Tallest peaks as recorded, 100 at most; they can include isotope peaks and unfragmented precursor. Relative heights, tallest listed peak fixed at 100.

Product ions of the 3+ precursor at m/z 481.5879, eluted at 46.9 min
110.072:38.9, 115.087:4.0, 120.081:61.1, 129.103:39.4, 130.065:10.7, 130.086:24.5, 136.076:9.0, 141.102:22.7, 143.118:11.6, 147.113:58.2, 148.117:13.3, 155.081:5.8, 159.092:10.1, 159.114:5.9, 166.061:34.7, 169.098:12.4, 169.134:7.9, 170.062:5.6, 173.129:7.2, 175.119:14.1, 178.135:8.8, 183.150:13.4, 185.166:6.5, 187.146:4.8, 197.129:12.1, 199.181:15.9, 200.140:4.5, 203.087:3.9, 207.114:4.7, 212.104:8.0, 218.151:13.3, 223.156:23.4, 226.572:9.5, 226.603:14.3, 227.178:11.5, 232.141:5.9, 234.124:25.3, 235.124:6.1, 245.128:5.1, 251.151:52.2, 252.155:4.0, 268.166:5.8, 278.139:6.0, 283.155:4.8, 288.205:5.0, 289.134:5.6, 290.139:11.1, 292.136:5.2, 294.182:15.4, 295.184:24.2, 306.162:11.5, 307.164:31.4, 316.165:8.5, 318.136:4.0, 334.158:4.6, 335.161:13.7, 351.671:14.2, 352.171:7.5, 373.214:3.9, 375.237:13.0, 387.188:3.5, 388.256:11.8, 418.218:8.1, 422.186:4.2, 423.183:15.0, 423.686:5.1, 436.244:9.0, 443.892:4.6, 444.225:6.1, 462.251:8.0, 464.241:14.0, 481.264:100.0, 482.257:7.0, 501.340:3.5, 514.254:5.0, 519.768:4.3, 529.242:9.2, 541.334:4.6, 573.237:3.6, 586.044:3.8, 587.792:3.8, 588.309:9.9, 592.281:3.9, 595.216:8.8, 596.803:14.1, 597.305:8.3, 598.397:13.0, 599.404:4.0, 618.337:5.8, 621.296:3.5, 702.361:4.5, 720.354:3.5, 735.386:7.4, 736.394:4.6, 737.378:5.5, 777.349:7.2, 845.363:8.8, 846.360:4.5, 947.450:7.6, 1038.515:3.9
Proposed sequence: LHPGGPFDPLGLAK with an aluminium ion in place of three protons (+23.958 Da) (unlocalised)
Reliability: high, 90%
Other possibilities: none found
Fragment ions:
immonium H 110.07
immonium F 120.08
y1-18 129.10
y1-17 130.09
y1 147.11
y1 isotope 148.12
y2-18 200.14
int PGG 212.10
y2 218.15
a2 223.16
b2 251.15
b2 isotope 252.16
int PLG 268.17
y4 388.26
b8^2 423.18
b8^2 isotope 423.69
y13^3 443.89
y13^3 isotope 444.23
b5 462.25
y5 501.34
y10^2 519.77
y12-18^2 587.79
y12^2 596.80
y12^2 isotope 597.31
y6 598.40
y6 isotope 599.40
y7-17 720.35
y7 737.38
b8 845.36
b8 isotope 846.36
y10 1038.52

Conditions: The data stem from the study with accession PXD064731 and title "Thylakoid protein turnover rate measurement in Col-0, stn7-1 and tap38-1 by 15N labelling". Sampled organism(s): Arabidopsis thaliana. The sample: strain: Col-0; genotype: wild type; treatment: 15N metabolic labelling. Proteins were subjected to digestion with trypsin. Acquisition: HCD on Orbitrap Exploris 240.